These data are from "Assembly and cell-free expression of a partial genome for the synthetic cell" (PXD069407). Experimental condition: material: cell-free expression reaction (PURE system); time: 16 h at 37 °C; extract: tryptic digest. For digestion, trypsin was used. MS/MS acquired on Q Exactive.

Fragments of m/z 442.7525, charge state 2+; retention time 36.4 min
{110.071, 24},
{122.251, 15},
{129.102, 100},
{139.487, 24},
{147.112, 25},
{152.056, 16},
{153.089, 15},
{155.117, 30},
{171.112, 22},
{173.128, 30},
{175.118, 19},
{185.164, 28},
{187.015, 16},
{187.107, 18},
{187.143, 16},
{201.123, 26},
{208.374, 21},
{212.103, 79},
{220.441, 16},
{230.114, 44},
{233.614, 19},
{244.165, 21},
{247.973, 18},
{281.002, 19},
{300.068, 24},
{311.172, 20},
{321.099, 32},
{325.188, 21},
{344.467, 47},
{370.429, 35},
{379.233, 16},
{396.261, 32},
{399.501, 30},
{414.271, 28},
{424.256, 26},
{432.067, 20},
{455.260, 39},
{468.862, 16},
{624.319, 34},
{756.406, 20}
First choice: KGPNIMPK
Chance of being right: 45%
Also possible: other (confidence 55%)
Measured neutral mass: 883.490 Da
What each peak is: 147.112 y1, 244.165 y2, 756.406 y7, 129.102 y1-H2O, 624.319 b6-NH3